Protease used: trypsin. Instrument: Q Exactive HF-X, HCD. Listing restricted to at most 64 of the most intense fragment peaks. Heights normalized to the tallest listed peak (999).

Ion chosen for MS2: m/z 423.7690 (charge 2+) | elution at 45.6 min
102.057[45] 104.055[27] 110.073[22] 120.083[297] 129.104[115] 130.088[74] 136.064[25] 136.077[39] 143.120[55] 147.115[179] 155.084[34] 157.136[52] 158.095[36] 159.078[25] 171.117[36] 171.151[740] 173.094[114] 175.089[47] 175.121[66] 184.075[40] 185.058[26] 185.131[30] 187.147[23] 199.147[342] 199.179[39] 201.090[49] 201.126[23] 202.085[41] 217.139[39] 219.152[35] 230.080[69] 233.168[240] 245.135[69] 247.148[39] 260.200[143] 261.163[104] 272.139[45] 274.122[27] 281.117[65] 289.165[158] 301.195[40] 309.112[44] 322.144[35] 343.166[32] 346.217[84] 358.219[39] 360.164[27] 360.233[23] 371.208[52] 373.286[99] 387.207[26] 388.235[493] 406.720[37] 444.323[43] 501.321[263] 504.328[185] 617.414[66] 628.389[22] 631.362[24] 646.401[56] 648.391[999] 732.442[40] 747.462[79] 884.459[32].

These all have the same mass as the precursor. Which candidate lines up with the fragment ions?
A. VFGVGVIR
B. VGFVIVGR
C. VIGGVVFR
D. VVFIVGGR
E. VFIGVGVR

D

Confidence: confident
Peak labels:
- 175.121: y1
- 289.165: y3
- 388.235: y4
- 501.321: y5
- 648.391: y6
- 747.462: y7
- 199.147: b2
- 346.217: b3
- 158.095: y1-NH3
- 272.139: y3-NH3
- 371.208: y4-NH3
- 631.362: y6-NH3
- 171.151: a2
- 219.152: internal VF-CO
- 233.168: internal FI-CO
- 247.148: internal VF
- 261.163: internal FI
- 360.233: internal VFI
- 120.083: immonium F